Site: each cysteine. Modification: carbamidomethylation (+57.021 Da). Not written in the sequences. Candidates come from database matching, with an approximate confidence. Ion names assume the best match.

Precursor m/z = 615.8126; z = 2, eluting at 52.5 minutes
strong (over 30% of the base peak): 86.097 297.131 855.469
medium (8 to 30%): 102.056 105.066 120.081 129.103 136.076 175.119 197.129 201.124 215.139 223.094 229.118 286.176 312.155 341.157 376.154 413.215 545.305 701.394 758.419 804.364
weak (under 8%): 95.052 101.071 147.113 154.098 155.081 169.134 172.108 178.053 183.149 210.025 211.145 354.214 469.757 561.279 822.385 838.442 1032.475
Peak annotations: 175.119: y1 +R; 545.305: y5; 701.394: y7 +GV; 758.419: y8 +G; 855.469: y9 +P; 229.118: b2 +DL; 376.154: b3 +M[+15.9949]; 354.214: y3-NH3; 838.442: y9-NH3; 312.155: b3-CH4SO; 201.124: a2; 155.081: PG internal; 169.134: PV-CO internal; 197.129: PV internal; 86.097: immonium L/I
Plausible peptides:
#1 DLM[+15.9949]PGGVSSPVR 99%
Intensity explained: 53%

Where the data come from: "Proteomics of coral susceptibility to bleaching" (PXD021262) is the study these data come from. Sample details: organism: Montipora capitata; material: coral tissue and skeletal matrix. The proteins were cleaved with trypsin. Tandem mass spectra were obtained on Q Exactive by means of HCD fragmentation.